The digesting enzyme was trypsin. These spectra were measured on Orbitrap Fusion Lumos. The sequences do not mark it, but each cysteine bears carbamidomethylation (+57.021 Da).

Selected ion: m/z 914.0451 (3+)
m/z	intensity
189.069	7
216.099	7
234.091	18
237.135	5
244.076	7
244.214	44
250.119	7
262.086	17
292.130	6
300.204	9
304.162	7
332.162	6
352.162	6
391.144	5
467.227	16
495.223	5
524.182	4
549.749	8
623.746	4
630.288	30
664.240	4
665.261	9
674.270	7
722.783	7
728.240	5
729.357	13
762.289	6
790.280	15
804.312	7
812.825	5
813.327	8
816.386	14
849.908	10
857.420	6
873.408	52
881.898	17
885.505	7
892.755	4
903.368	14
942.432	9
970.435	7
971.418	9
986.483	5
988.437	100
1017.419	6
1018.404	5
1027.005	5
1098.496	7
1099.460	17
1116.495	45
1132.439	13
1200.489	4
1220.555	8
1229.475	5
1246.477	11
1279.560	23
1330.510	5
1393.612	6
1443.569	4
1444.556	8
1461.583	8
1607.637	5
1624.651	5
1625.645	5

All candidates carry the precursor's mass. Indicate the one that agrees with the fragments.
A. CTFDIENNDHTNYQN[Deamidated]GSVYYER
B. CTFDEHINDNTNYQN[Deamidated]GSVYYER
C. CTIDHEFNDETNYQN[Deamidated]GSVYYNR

B, CTFDEHINDNTNYQN[Deamidated]GSVYYER. The b and y ion matches total 18 for A, 22 for B and 4 for C.

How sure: high
Matched peaks:
304.162  y_2
467.227  y_3
630.288  y_4
729.357  y_5
816.386  y_6
873.408  y_7
988.437  y_8
1116.495  y_9
1279.560  y_10
1393.612  y_11
262.086  b_2
524.182  b_4
790.280  b_6
903.368  b_7
1017.419  b_8
1132.439  b_9
1246.477  b_10
623.746  b_10 2+
674.270  b_11 2+
1461.583  b_12
1624.651  b_13
812.825  b_13 2+
970.435  y_8-H2O
971.418  y_8-NH3
1098.496  y_9-H2O
1099.460  y_9-NH3
549.749  y_9-H2O 2+
244.076  b_2-H2O
391.144  b_3-H2O
1330.510  b_11-NH3
665.261  b_11-H2O 2+
1443.569  b_12-H2O
1444.556  b_12-NH3
722.783  b_12-NH3 2+
804.312  b_13-NH3 2+
234.091  a_2
762.289  a_6
216.099  internal NT
292.130  internal YQ
495.223  internal DEHI
813.327  b_13 2+ isotope
1625.645  b_13 isotope